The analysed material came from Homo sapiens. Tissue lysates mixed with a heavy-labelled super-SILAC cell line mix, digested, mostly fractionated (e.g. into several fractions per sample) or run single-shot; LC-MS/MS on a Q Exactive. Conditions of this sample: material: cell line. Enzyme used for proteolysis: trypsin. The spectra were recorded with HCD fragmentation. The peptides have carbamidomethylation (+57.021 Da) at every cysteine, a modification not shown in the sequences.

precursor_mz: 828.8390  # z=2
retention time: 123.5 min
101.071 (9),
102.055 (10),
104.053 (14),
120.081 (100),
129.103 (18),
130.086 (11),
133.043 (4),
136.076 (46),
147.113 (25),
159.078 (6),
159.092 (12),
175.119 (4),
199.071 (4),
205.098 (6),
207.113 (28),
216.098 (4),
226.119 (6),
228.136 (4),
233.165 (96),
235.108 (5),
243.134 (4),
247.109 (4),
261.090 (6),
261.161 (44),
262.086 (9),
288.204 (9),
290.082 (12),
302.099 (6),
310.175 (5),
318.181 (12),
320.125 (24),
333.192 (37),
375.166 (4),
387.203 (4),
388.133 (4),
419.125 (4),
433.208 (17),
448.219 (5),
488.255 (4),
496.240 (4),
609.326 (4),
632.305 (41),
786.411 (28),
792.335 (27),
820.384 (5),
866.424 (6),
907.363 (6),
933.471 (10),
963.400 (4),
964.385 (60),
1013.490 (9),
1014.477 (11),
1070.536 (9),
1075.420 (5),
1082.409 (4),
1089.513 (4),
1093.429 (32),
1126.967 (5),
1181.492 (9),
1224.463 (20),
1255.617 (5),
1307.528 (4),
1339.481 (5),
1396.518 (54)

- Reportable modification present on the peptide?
  Yes, the peptide has deamidation on N4.

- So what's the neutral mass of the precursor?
  Evaluating 2 × (m/z − 1.00728) gives 1655.663 Da.

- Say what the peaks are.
  147.113 is y1; 333.192 is y2; 448.219 is y3; 632.305 is y5; 792.335 is y6; 907.363 is y7; 964.385 is y8; 1093.429 is y9; 1224.463 is y10; 1339.481 is y11; 1396.518 is y12; 261.161 is b2; 318.181 is b3; 433.208 is b4; 129.103 is y1-H2O; 130.086 is y1-NH3; 1075.420 is y9-H2O; 233.165 is a2; 205.098 is int(FG); 261.090 is int(ME); 302.099 is int(EGD); 320.125 is int(FGN[Deamidated]); 102.055 is E immonium; 104.053 is M immonium; 120.081 is F immonium; 133.043 is C(cam) immonium; 159.092 is W immonium

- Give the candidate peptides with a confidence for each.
  LFGN[Deamidated]MEGDCPSDWK, 99%

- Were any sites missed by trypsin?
  Zero.

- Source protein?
  Transferrin receptor protein 1 (TFRC, P02786), residues 345 to 358.